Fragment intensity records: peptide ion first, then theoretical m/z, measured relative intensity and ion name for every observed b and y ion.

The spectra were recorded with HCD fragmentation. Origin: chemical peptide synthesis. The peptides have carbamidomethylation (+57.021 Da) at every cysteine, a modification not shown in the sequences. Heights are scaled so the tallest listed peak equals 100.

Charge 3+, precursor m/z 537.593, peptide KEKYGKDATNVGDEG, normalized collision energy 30
205.082;12 y2
258.145;2 b2
320.109;4 y3
377.130;2 y4
386.240;4 b3
425.227;2 b7++
476.199;4 y5
511.269;5 b9++
549.303;3 b4
568.291;41 b10++
617.825;37 b11++
646.336;20 b12++
703.849;100 b13++
768.370;18 b14++
920.484;3 b8

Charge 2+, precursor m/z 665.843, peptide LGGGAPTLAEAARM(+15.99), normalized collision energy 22
166.053;4 y1
171.113;3 b2
228.134;2 b3
285.156;5 b4
322.154;7 y2
356.193;79 b5
393.191;7 y3
453.246;4 b6
464.229;12 y4
488.250;72 y9++
523.769;7 y10++
552.279;2 y11++
554.293;5 b7
580.790;13 y12++
583.320;7 b13++
593.271;15 y5
609.301;13 y13++
664.308;27 y6
667.377;11 b8
738.414;5 b9
777.392;7 y7
867.457;3 b10
878.440;5 y8
938.494;2 b11
975.493;100 y9
1009.531;2 b12
1046.530;3 y10
1103.551;1 y11
1160.573;1 y12
1165.632;2 b13
1217.594;1 y13

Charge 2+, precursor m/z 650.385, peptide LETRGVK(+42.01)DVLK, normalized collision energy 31
147.113;45 y1
243.134;10 b2
260.197;32 y2
359.265;18 y3
413.743;5 b7++
471.256;35 b8++
474.292;6 y4
500.283;5 b4
520.790;12 b9++
529.322;50 y9++
577.332;1 b10++
593.843;2 y10++
644.398;6 y5
656.373;8 b6
800.488;7 y7
826.478;13 b7
941.505;100 b8
1040.573;63 b9
1057.636;2 y9
1153.658;43 b10

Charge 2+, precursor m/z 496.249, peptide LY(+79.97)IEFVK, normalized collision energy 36
147.113;47 y1
246.181;22 y2
357.121;100 b2
393.250;24 y3
470.205;27 b3
522.292;14 y4
599.248;29 b4
635.376;24 y5
746.316;2 b5
878.406;28 y6

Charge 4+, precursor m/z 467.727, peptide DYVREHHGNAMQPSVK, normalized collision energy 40
147.113;70 y1
215.637;9 y4++
246.181;19 y2
279.098;5 b2
333.213;20 y3
430.266;49 y4
469.217;18 b7++
497.728;20 b8++
554.750;100 b9++
590.268;53 b10++
655.788;5 b11++
663.310;8 b5
800.369;33 b6
937.427;4 b7

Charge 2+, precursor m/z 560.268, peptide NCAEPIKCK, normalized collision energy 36
147.113;10 y1
275.081;68 b2
307.143;46 y2
346.118;28 b3
435.238;36 y3
475.161;4 b4
503.246;11 y8++
548.323;9 y4
645.375;100 y5
774.418;20 y6
845.455;46 y7
1005.486;4 y8

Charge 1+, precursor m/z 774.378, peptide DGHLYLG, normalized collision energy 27
310.115;79 b3
423.199;100 b4
586.262;93 b5
602.330;6 y5
659.351;3 y6
699.346;73 b6

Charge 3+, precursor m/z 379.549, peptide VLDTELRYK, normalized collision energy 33
147.113;11 y1
213.160;8 b2
290.184;5 y4++
310.176;11 y2
354.706;6 y5++
405.229;29 y6++
462.743;19 y7++
466.277;27 y3
519.285;5 y8++
579.361;100 y4
708.404;87 y5
809.452;68 y6
924.479;60 y7